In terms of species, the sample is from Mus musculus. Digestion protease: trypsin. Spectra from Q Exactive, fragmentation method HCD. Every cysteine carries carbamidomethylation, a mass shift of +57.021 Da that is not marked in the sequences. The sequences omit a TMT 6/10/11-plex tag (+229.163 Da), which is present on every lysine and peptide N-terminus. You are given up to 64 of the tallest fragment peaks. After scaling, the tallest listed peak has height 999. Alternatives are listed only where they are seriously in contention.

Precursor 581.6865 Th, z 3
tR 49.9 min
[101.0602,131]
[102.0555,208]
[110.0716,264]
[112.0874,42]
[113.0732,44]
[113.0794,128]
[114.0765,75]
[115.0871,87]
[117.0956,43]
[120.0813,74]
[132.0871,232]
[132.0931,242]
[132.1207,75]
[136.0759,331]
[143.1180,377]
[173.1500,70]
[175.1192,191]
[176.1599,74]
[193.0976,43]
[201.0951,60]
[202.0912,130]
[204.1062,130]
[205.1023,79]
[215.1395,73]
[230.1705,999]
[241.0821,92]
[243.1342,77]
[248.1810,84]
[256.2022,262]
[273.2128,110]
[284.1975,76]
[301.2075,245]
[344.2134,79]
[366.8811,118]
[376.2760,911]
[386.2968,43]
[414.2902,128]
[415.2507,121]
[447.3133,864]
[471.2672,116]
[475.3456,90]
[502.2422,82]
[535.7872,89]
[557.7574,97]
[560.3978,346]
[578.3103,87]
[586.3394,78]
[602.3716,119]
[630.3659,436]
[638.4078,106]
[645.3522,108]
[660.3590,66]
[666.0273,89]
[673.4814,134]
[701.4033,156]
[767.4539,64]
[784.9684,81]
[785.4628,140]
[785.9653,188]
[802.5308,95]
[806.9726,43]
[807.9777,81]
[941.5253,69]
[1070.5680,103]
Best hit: ARP[Oxidation]ELEELLAK, moderate, 70%
Precursor neutral mass: 1742.038 Da
Peak assignments: 376.2760 y1+, 447.3133 y2+, 560.3978 y3+, 673.4814 y4+, 802.5308 y5+, 301.2075 b1+, 941.5253 b6+, 471.2672 b6++, 1070.5680 b7+, 535.7872 b7++, 273.2128 a1+, 102.0555 E immonium, 112.0874 R-NH3 immonium, 230.1705 cleaved tag